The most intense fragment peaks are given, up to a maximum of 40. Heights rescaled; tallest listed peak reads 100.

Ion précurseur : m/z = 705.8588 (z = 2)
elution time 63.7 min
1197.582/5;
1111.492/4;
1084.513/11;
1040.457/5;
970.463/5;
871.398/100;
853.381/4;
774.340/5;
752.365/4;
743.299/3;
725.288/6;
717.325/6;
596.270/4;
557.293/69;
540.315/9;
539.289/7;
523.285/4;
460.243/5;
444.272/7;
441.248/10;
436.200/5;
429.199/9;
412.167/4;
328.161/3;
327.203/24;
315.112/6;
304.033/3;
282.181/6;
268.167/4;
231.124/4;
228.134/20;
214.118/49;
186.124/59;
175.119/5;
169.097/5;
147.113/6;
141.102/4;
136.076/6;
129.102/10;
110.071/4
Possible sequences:
* NVINVPGC[Carbamidomethyl]PPSEK (0.99)
Molecular formula: C60H99N17O20S
Error: +4.1 ppm
Share of listed intensity explained: 83%
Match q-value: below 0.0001
Neutral mass: 1409.703 Da
Ion assignments: 129.10 -> y1-H2O; 147.11 -> y1; 186.12 -> a2; 214.12 -> b2; 228.13 -> int IN; 315.11 -> int PGC[Carbamidomethyl]; 327.20 -> b3; 412.17 -> int PGC[Carbamidomethyl]P; 436.20 -> y8(2+); 441.25 -> b4; 460.24 -> y4; 523.29 -> b5-NH3; 539.29 -> y5-H2O; 540.32 -> b5; 557.29 -> y5; 717.33 -> y6; 774.34 -> y7; 853.38 -> y8-H2O; 871.40 -> y8; 970.46 -> y9; 1084.51 -> y10; 1197.58 -> y11

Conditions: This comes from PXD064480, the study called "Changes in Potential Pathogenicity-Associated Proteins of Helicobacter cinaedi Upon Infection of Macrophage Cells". Derived from Helicobacter cinaedi CCUG 18818 = ATCC BAA-847. The sample: strain: ATCC BAA-847. The peptides result from digestion with trypsin. Recorded on Q Exactive HF.